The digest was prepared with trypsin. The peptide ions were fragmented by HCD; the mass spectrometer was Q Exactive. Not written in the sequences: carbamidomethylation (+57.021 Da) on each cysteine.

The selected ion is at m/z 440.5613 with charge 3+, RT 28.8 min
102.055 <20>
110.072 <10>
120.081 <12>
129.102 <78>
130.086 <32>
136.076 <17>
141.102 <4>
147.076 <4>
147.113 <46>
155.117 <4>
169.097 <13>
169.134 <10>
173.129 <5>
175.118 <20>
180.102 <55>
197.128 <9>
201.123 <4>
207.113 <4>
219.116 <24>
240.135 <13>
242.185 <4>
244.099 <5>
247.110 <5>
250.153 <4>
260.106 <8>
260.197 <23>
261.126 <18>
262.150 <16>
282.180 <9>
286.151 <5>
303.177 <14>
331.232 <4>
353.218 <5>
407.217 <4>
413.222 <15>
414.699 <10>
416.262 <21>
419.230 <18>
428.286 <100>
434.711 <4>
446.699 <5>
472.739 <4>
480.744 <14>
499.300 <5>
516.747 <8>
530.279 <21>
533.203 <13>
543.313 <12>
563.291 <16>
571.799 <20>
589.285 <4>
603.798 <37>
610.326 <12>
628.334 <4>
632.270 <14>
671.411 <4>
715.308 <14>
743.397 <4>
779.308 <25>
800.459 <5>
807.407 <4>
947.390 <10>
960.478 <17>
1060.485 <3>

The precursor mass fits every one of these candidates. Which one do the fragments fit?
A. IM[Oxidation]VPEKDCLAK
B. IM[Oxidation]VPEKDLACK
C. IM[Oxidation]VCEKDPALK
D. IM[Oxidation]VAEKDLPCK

C, that is, IM[Oxidation]VCEKDPALK. A count of matched b and y ions gives 7 for A, 6 for B, 13 for C and 6 for D.

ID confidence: secure
Peak assignments: 102.055 imm(E), 129.102 y1-H2O, 130.086 y1-NH3, 147.113 y1, 197.128 b2-CH4SO, 242.185 y2-H2O, 260.197 y2, 261.126 b2, 282.180 internal PAL, 331.232 y3, 419.230 p-CH4SO³⁺, 428.286 y4, 446.699 b7²⁺, 480.744 y8²⁺, 530.279 y9²⁺, 533.203 internal CEKD, 543.313 y5, 571.799 y10-CH4SO²⁺, 603.798 y10²⁺, 671.411 y6, 960.478 y8, 1060.485 b9